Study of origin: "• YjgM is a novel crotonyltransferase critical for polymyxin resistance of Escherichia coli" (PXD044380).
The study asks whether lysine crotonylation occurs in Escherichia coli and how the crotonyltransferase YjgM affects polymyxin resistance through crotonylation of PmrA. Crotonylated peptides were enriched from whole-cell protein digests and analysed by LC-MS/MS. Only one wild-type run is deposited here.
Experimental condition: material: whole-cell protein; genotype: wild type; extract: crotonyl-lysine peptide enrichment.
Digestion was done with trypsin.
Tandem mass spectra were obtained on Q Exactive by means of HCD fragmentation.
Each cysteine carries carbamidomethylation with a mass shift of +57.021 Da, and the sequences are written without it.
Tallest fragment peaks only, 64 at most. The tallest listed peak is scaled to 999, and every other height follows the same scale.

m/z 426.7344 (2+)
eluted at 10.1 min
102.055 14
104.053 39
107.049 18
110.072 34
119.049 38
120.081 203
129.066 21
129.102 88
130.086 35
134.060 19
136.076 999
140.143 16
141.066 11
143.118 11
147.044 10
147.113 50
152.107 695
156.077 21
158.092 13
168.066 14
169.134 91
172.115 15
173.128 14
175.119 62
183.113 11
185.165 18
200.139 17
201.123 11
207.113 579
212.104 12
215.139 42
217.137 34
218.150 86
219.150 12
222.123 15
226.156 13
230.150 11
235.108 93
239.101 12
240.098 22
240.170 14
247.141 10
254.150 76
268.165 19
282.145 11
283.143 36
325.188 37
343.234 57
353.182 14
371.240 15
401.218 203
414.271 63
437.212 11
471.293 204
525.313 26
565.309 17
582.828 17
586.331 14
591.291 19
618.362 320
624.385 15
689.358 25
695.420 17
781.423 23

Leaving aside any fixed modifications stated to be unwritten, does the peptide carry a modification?
Yes, specifically crotonylation on K5.

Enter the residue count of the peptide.
7 amino acid residues.

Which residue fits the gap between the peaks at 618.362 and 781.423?
Observed 163.061, residue mass 163.063, matched to tyrosine (Y).

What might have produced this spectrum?
AYFGK[Crotonyl]AK (prob. 99%)

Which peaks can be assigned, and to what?
147.113 [y1], 218.150 [y2], 414.271 [y3], 471.293 [y4], 618.362 [y5], 781.423 [y6], 235.108 [b2], 129.102 [y1-H2O], 130.086 [y1-NH3], 200.139 [y2-H2O], 201.123 [y2-NH3], 207.113 [a2], 226.156 [int GK[Crotonyl]-CO], 240.170 [int K[Crotonyl]A-CO], 254.150 [int GK[Crotonyl]], 268.165 [int K[Crotonyl]A], 325.188 [int GK[Crotonyl]A], 401.218 [int FGK[Crotonyl]], 120.081 [immonium F], 136.076 [immonium Y]

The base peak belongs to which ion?
The identity of the m/z 136.076 peak is immonium Y: the immonium ion of tyrosine.

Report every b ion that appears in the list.
b2.

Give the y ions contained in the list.
y1, y2, y3, y4, y5 and y6.

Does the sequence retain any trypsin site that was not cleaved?
Count: 0.